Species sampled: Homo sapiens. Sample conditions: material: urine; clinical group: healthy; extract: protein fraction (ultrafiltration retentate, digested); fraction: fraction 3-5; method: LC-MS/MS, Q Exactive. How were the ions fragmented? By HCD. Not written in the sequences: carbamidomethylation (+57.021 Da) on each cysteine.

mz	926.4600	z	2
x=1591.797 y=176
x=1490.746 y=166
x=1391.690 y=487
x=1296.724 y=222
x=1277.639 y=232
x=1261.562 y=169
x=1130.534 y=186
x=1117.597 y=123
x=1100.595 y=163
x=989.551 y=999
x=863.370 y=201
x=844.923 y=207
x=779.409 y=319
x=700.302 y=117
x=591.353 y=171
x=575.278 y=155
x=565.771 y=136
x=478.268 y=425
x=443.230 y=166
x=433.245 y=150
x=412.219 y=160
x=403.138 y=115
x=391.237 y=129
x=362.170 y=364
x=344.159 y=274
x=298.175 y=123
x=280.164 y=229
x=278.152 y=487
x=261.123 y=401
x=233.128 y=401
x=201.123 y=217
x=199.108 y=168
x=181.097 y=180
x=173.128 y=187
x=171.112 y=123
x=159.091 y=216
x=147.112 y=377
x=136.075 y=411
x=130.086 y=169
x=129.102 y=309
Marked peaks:
* 147.112 = y1 +K
* 278.152 = y2 +M
* 391.237 = y3 +L
* 478.268 = y4 +S
* 591.353 = y5 +I
* 779.409 = y7 +GM
* 989.551 = y9 +PL
* 1277.639 = y11 +CQ
* 1391.690 = y12 +N
* 1490.746 = y13 +V
* 1591.797 = y14 +T
* 844.923 = y15^2 +P
* 261.123 = b2 +YP
* 362.170 = b3 +T
* 575.278 = b5 +VN
* 863.370 = b7 +CQ
* 1130.534 = b10 +PLG
* 1261.562 = b11 +M
* 129.102 = y1-H2O
* 130.086 = y1-NH3
* 344.159 = b3-H2O
* 443.230 = b4-H2O
* 233.128 = a2
* 171.112 = internal LG
* 173.128 = internal TV-CO
* 181.097 = internal PT-H2O
* 199.108 = internal PT
* 201.123 = internal TV
* 280.164 = internal PTV-H2O
* 298.175 = internal PTV
* 403.138 = internal NCQ
* 412.219 = internal PTVN
* 700.302 = internal PTVNCQ
* 136.075 = Y immonium
Assignment: YPTVNCQPLGMISLMK
Conf.: 0.99
Modifications: only the fixed ones | Molecular formula: C81H134N20O23S3 | Precursor error: -2.1 ppm | Backbone bonds with an ion: 13 of 15 | From protein: Kininogen-1 (KNG1, P01042) | Protein positions: 365-380 | Taxon: Homo sapiens | Residues the ladder does not order: C6-Q7, P8-L9